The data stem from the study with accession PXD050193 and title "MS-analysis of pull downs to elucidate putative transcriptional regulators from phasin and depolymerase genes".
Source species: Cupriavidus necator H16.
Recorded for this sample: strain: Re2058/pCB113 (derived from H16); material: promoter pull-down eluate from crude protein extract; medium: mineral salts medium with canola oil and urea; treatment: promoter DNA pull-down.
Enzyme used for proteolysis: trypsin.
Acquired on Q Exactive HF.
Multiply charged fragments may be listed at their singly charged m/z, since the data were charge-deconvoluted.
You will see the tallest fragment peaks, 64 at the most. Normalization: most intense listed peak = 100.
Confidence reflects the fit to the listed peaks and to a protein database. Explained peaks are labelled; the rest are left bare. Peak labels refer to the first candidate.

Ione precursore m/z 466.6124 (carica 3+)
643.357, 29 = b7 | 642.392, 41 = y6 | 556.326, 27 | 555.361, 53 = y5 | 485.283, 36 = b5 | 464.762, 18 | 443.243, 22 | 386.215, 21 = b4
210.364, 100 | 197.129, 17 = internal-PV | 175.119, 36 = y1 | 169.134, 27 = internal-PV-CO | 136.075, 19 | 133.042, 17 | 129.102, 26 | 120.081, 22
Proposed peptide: RGATVASLSPVIAR (99%)
Mods: none; Chemical formula: C60H108N20O18; Error: +0.2 ppm; Intensity explained: 51%; Backbone bonds with an ion: 6 of 13; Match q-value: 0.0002; Protein match: Transcriptional regulator (H16_B1876, Q0K016); Location: 81-94; Protein's organism: Cupriavidus necator